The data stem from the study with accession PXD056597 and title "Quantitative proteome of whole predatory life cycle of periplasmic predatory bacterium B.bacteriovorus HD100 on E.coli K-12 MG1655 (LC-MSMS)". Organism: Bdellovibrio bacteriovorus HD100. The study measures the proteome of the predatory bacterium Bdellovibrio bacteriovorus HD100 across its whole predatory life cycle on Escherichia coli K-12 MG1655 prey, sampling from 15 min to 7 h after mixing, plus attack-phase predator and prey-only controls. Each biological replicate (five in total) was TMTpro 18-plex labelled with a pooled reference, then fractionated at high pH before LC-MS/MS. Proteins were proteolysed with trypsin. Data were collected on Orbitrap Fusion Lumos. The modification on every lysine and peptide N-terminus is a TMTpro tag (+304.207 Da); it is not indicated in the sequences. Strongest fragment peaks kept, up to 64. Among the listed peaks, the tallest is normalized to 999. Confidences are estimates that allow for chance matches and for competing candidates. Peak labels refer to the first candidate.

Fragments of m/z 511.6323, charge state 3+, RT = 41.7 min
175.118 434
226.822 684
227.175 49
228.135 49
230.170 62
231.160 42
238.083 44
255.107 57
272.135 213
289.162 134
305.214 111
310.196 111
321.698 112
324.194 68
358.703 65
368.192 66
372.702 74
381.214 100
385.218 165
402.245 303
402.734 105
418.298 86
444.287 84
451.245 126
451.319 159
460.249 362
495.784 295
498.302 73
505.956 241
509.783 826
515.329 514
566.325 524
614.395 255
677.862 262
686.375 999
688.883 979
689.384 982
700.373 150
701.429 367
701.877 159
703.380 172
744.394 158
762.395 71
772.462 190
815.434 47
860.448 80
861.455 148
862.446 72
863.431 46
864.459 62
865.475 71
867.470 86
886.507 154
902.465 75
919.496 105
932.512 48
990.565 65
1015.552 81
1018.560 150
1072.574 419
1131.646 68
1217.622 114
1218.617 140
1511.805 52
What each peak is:
175.118  y1+
289.162  y2+
402.245  y3+
515.329  y4+
614.395  y5+
701.429  y6+
772.462  y7+
886.507  y8+
1015.552  y9+
1072.574  y10+
231.160  b1++
324.194  b3++
381.214  b4++
919.496  b6+
460.249  b6++
1018.560  b7+
509.783  b7++
1131.646  b8+
566.325  b8++
272.135  y2-NH3+
385.218  y3-NH3+
498.302  y4-NH3+
744.394  b4-NH3+
372.702  b4-NH3++
815.434  b5-NH3+
902.465  b6-NH3+
451.245  b6-H2O++
990.565  a7+
505.956  prec-NH3+++
227.175  int. IL
228.135  int. LN
305.214  cleaved tag
Sequences that fit:
#1 RGENASVILNR | almost certain
Monoisotopic mass: 1531.8755 Da; Observed mass: 1531.875 Da; Order taken from the database: none